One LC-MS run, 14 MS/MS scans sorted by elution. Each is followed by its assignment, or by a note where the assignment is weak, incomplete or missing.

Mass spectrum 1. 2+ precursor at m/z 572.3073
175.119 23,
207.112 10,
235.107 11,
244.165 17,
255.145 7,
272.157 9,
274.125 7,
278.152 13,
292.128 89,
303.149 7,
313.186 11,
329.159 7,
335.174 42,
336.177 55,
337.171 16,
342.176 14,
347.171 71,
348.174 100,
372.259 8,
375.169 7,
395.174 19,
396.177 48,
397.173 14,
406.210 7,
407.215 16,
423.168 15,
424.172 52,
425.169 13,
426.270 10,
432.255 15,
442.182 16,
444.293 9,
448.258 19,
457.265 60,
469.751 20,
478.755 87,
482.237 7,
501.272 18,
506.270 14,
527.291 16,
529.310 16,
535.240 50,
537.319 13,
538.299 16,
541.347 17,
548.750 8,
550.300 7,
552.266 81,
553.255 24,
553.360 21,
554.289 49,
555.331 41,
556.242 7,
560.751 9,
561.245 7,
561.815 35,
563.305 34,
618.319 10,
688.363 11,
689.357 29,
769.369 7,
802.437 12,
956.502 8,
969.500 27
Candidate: AAAQIAADREK (0.60)
Marked peaks:
175.119 23 unassigned,
207.112 10 unassigned,
235.107 11 unassigned,
244.165 17 unassigned,
255.145 7 unassigned,
272.157 9 unassigned,
274.125 7 unassigned,
278.152 13 unassigned,
292.128 89 unassigned,
303.149 7 unassigned,
313.186 11 unassigned,
329.159 7 unassigned,
335.174 42 unassigned,
336.177 55 y6-H2O++,
337.171 16 unassigned,
342.176 14 b4,
347.171 71 unassigned,
348.174 100 unassigned,
372.259 8 unassigned,
375.169 7 unassigned,
395.174 19 unassigned,
396.177 48 unassigned,
397.173 14 unassigned,
406.210 7 unassigned,
407.215 16 unassigned,
423.168 15 unassigned,
424.172 52 unassigned,
425.169 13 unassigned,
426.270 10 unassigned,
432.255 15 y3,
442.182 16 unassigned,
444.293 9 unassigned,
448.258 19 unassigned,
457.265 60 unassigned,
469.751 20 unassigned,
478.755 87 unassigned,
482.237 7 unassigned,
501.272 18 y9++,
506.270 14 unassigned,
527.291 16 unassigned,
529.310 16 unassigned,
535.240 50 unassigned,
537.319 13 unassigned,
538.299 16 unassigned,
541.347 17 unassigned,
548.750 8 unassigned,
550.300 7 unassigned,
552.266 81 unassigned,
553.255 24 unassigned,
553.360 21 unassigned,
554.289 49 unassigned,
555.331 41 unassigned,
556.242 7 unassigned,
560.751 9 unassigned,
561.245 7 unassigned,
561.815 35 unassigned,
563.305 34 parent-H2O++,
618.319 10 y5,
688.363 11 unassigned,
689.357 29 y6,
769.369 7 unassigned,
802.437 12 y7,
956.502 8 unassigned,
969.500 27 unassigned

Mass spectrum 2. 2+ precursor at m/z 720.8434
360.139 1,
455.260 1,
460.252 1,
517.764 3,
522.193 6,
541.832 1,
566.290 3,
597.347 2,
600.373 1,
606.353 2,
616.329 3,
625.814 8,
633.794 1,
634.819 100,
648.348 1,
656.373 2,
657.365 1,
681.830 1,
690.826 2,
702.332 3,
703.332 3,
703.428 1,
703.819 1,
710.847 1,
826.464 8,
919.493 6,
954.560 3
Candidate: GDHPDSEASTLRR (0.98)
Marked peaks:
360.139 1 unassigned,
455.260 1 unassigned,
460.252 1 y8++,
517.764 3 y9++,
522.193 6 b5,
541.832 1 unassigned,
566.290 3 y10++,
597.347 2 unassigned,
600.373 1 unassigned,
606.353 2 unassigned,
616.329 3 unassigned,
625.814 8 y11-H2O++,
633.794 1 b12++,
634.819 100 y11++,
648.348 1 unassigned,
656.373 2 unassigned,
657.365 1 unassigned,
681.830 1 unassigned,
690.826 2 unassigned,
702.332 3 unassigned,
703.332 3 unassigned,
703.428 1 unassigned,
703.819 1 unassigned,
710.847 1 unassigned,
826.464 8 unassigned,
919.493 6 y8,
954.560 3 unassigned

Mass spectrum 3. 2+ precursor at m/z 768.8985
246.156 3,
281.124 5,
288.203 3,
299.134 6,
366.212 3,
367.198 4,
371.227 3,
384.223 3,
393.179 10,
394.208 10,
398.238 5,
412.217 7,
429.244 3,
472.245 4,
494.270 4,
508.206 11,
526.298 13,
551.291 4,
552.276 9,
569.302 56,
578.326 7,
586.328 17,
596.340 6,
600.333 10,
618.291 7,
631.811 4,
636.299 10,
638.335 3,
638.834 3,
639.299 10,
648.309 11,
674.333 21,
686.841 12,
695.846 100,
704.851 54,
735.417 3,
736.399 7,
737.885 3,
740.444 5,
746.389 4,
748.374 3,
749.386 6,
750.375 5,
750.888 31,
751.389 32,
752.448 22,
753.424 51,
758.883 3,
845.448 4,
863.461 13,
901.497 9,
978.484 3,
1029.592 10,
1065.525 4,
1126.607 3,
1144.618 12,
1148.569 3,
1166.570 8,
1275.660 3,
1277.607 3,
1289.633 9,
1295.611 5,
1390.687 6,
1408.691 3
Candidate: not identified

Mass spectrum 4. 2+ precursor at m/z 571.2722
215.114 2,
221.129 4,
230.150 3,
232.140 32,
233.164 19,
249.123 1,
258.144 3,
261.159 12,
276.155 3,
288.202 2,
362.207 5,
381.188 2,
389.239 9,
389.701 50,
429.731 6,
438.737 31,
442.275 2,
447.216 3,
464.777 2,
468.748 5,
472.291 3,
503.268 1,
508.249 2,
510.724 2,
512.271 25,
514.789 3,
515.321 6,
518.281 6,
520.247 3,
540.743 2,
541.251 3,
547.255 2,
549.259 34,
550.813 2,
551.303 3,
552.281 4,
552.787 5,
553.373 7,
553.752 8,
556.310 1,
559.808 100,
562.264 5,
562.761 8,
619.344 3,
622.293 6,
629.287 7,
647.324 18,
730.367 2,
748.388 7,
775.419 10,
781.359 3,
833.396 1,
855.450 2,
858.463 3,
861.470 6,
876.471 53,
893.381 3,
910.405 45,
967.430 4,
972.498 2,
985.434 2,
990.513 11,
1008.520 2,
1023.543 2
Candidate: no reliable match

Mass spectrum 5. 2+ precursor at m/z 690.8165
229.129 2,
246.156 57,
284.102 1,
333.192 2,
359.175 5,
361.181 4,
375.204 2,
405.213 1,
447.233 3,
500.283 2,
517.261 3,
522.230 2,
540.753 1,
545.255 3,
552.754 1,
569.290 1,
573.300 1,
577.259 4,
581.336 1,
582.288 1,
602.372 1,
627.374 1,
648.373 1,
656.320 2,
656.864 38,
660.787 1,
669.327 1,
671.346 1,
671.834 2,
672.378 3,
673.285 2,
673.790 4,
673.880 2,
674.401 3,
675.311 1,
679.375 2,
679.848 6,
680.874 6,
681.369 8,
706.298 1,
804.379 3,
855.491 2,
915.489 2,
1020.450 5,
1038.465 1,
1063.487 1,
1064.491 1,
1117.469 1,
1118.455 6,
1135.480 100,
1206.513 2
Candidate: WNAFRESEDAR (0.90)
Marked peaks:
229.129 2 y2-NH3,
246.156 57 y2,
284.102 1 b2-NH3,
333.192 2 unassigned,
359.175 5 unassigned,
361.181 4 y3,
375.204 2 unassigned,
405.213 1 unassigned,
447.233 3 unassigned,
500.283 2 unassigned,
517.261 3 unassigned,
522.230 2 unassigned,
540.753 1 y9++,
545.255 3 unassigned,
552.754 1 unassigned,
569.290 1 unassigned,
573.300 1 unassigned,
577.259 4 y5,
581.336 1 unassigned,
582.288 1 unassigned,
602.372 1 unassigned,
627.374 1 unassigned,
648.373 1 unassigned,
656.320 2 unassigned,
656.864 38 unassigned,
660.787 1 unassigned,
669.327 1 unassigned,
671.346 1 unassigned,
671.834 2 unassigned,
672.378 3 unassigned,
673.285 2 unassigned,
673.790 4 unassigned,
673.880 2 unassigned,
674.401 3 unassigned,
675.311 1 unassigned,
679.375 2 unassigned,
679.848 6 unassigned,
680.874 6 unassigned,
681.369 8 unassigned,
706.298 1 y6,
804.379 3 b6,
855.491 2 unassigned,
915.489 2 unassigned,
1020.450 5 b8,
1038.465 1 unassigned,
1063.487 1 y9-NH3,
1064.491 1 y9-NH3 isotope,
1117.469 1 b9-H2O,
1118.455 6 b9-NH3,
1135.480 100 b9,
1206.513 2 b10

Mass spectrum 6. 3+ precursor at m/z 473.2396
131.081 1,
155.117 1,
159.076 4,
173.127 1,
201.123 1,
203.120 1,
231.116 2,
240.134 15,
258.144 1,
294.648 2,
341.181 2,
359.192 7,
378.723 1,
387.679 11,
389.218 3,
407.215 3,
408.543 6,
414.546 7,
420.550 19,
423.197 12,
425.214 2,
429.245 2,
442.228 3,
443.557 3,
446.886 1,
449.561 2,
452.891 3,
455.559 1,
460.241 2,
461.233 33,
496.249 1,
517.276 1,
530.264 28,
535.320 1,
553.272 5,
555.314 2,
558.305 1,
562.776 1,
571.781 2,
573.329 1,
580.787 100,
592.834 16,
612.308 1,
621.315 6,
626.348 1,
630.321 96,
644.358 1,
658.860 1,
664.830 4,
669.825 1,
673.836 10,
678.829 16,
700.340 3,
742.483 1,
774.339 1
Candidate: unknown

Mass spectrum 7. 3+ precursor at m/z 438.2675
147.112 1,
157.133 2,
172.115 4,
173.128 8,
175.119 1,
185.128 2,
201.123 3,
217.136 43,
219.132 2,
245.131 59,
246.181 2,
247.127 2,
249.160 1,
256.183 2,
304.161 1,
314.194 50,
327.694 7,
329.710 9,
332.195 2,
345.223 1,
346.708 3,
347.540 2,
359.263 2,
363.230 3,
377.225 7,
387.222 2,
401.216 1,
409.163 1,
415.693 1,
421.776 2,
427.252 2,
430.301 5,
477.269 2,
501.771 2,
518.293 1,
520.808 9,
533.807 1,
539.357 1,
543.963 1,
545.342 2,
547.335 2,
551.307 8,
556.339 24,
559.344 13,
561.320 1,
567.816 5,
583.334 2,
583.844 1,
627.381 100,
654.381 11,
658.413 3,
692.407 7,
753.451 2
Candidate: no peptide assigned

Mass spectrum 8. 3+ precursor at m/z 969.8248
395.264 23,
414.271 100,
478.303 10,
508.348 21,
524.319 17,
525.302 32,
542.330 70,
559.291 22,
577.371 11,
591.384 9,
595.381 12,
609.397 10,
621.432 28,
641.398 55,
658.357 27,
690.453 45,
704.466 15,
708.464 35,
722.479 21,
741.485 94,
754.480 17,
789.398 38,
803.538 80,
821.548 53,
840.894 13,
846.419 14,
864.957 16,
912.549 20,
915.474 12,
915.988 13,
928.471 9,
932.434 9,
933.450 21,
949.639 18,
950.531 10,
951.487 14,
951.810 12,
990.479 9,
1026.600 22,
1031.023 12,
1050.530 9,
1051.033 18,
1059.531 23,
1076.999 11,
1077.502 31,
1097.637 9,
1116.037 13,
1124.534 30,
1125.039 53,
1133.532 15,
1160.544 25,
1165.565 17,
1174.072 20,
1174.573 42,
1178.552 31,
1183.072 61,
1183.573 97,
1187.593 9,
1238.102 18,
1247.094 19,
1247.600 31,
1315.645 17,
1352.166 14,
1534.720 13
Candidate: no confident match

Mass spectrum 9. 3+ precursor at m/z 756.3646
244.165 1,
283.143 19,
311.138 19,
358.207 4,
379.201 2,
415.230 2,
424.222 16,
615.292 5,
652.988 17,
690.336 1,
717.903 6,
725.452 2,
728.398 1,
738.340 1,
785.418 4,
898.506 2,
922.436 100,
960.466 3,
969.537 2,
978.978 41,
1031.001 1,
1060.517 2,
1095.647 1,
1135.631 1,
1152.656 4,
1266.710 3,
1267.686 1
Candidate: FYLPMDCVVAESREPNAPTK (0.60)
Marked peaks:
244.165 1 unassigned,
283.143 19 a2,
311.138 19 b2,
358.207 4 unassigned,
379.201 2 unassigned,
415.230 2 unassigned,
424.222 16 b3,
615.292 5 y17+++,
652.988 17 y18+++,
690.336 1 unassigned,
717.903 6 unassigned,
725.452 2 unassigned,
728.398 1 unassigned,
738.340 1 unassigned,
785.418 4 unassigned,
898.506 2 unassigned,
922.436 100 y17++,
960.466 3 unassigned,
969.537 2 unassigned,
978.978 41 y18++,
1031.001 1 unassigned,
1060.517 2 y19++,
1095.647 1 unassigned,
1135.631 1 unassigned,
1152.656 4 unassigned,
1266.710 3 unassigned,
1267.686 1 unassigned

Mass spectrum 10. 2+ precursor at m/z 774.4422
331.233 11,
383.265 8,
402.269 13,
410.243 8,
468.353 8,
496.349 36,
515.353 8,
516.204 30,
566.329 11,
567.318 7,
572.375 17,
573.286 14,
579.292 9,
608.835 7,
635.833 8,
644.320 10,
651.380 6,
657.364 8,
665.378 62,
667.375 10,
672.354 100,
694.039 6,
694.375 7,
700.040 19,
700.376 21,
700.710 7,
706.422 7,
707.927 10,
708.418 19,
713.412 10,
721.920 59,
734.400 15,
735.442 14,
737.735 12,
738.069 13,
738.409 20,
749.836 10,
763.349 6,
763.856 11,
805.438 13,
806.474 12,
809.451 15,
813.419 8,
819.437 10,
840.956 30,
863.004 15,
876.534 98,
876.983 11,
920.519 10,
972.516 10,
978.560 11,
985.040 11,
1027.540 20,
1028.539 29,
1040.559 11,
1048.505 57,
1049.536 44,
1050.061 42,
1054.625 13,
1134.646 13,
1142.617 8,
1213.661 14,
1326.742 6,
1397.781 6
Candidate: IITHQLGLPENILS (0.75)
Marked peaks:
331.233 11 unassigned,
383.265 8 unassigned,
402.269 13 unassigned,
410.243 8 unassigned,
468.353 8 unassigned,
496.349 36 unassigned,
515.353 8 unassigned,
516.204 30 unassigned,
566.329 11 unassigned,
567.318 7 unassigned,
572.375 17 unassigned,
573.286 14 unassigned,
579.292 9 unassigned,
608.835 7 b11++,
635.833 8 unassigned,
644.320 10 unassigned,
651.380 6 unassigned,
657.364 8 unassigned,
665.378 62 b12++,
667.375 10 unassigned,
672.354 100 y6,
694.039 6 unassigned,
694.375 7 unassigned,
700.040 19 unassigned,
700.376 21 unassigned,
700.710 7 unassigned,
706.422 7 b6,
707.927 10 unassigned,
708.418 19 unassigned,
713.412 10 b13-NH3++,
721.920 59 b13++,
734.400 15 unassigned,
735.442 14 unassigned,
737.735 12 unassigned,
738.069 13 unassigned,
738.409 20 unassigned,
749.836 10 unassigned,
763.349 6 unassigned,
763.856 11 unassigned,
805.438 13 unassigned,
806.474 12 unassigned,
809.451 15 unassigned,
813.419 8 unassigned,
819.437 10 unassigned,
840.956 30 unassigned,
863.004 15 unassigned,
876.534 98 b8,
876.983 11 unassigned,
920.519 10 unassigned,
972.516 10 unassigned,
978.560 11 unassigned,
985.040 11 unassigned,
1027.540 20 unassigned,
1028.539 29 unassigned,
1040.559 11 unassigned,
1048.505 57 unassigned,
1049.536 44 unassigned,
1050.061 42 unassigned,
1054.625 13 unassigned,
1134.646 13 unassigned,
1142.617 8 unassigned,
1213.661 14 unassigned,
1326.742 6 unassigned,
1397.781 6 unassigned

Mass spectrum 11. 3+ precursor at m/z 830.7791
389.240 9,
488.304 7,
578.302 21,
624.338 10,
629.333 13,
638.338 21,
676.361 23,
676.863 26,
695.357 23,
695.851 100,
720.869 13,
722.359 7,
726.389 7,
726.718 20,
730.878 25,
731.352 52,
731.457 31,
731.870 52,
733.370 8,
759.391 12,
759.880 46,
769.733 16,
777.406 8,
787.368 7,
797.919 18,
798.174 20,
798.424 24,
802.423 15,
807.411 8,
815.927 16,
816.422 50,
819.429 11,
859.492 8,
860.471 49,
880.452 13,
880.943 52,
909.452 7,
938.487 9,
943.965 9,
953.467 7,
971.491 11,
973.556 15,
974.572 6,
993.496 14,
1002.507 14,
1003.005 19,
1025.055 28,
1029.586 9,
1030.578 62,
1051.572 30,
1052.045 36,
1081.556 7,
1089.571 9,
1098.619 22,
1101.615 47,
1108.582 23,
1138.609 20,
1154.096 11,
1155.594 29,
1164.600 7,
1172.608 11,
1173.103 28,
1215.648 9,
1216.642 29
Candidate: not identified

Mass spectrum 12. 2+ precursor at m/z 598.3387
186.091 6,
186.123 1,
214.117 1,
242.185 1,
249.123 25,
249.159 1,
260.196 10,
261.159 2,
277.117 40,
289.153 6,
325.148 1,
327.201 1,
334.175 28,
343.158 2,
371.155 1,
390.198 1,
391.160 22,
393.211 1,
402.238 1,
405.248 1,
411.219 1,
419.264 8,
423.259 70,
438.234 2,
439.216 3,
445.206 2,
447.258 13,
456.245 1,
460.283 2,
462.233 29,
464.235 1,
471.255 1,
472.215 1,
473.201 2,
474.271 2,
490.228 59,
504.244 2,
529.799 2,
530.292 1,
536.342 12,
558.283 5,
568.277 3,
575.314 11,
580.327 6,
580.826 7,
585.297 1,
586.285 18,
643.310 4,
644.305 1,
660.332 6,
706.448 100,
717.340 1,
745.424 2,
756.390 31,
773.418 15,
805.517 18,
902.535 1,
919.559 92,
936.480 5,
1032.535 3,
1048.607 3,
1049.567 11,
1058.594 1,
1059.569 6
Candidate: not identified

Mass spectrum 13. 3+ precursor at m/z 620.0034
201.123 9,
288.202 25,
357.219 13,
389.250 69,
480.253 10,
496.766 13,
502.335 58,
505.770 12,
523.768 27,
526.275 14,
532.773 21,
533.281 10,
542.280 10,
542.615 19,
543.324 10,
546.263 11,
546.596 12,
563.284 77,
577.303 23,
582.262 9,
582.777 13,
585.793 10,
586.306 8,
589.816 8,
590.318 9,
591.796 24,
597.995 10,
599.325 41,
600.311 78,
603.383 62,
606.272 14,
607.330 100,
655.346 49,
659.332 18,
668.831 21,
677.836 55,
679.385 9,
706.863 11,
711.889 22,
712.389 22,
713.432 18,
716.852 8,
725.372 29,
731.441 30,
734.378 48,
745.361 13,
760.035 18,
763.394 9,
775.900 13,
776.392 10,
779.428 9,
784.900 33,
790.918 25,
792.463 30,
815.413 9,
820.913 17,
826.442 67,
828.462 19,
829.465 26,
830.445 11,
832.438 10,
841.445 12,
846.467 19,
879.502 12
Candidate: no peptide assigned

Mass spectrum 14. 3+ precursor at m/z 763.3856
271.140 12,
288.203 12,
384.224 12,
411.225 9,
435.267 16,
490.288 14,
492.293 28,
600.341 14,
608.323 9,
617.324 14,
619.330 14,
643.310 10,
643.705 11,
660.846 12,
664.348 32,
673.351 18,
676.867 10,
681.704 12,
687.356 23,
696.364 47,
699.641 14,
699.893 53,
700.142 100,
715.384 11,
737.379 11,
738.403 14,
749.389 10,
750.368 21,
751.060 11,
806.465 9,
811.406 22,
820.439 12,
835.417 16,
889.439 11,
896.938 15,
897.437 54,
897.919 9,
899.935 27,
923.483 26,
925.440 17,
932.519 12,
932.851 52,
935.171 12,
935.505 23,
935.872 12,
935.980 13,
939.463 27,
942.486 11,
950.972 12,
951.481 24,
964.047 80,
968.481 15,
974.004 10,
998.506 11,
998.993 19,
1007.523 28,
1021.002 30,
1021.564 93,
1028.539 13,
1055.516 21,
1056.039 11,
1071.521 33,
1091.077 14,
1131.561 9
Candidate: SPAHLELIVDSASAFMEEITK (0.85)
Marked peaks:
271.140 12 unassigned,
288.203 12 unassigned,
384.224 12 unassigned,
411.225 9 unassigned,
435.267 16 unassigned,
490.288 14 y4,
492.293 28 unassigned,
600.341 14 unassigned,
608.323 9 b12-H2O++,
617.324 14 b12++,
619.330 14 y5,
643.310 10 unassigned,
643.705 11 unassigned,
660.846 12 b13++,
664.348 32 unassigned,
673.351 18 unassigned,
676.867 10 unassigned,
681.704 12 unassigned,
687.356 23 b14-H2O++,
696.364 47 b14++,
699.641 14 unassigned,
699.893 53 unassigned,
700.142 100 unassigned,
715.384 11 unassigned,
737.379 11 unassigned,
738.403 14 unassigned,
749.389 10 unassigned,
750.368 21 y6,
751.060 11 unassigned,
806.465 9 unassigned,
811.406 22 unassigned,
820.439 12 unassigned,
835.417 16 b16++,
889.439 11 unassigned,
896.938 15 unassigned,
897.437 54 y7,
897.919 9 unassigned,
899.935 27 b17++,
923.483 26 unassigned,
925.440 17 unassigned,
932.519 12 unassigned,
932.851 52 unassigned,
935.171 12 unassigned,
935.505 23 unassigned,
935.872 12 unassigned,
935.980 13 unassigned,
939.463 27 unassigned,
942.486 11 unassigned,
950.972 12 unassigned,
951.481 24 unassigned,
964.047 80 unassigned,
968.481 15 y8,
974.004 10 unassigned,
998.506 11 unassigned,
998.993 19 unassigned,
1007.523 28 unassigned,
1021.002 30 b19++,
1021.564 93 unassigned,
1028.539 13 unassigned,
1055.516 21 y9,
1056.039 11 unassigned,
1071.521 33 b20++,
1091.077 14 unassigned,
1131.561 9 unassigned

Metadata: Recorded for this sample: organism: acid mine drainage microbial community; material: biofilm; time: time point 0; setting: laboratory bioreactor, 40 °C, aerobic. The proteins were cleaved with trypsin. The instrument was LTQ Orbitrap Velos, and the fragmentation method was CID.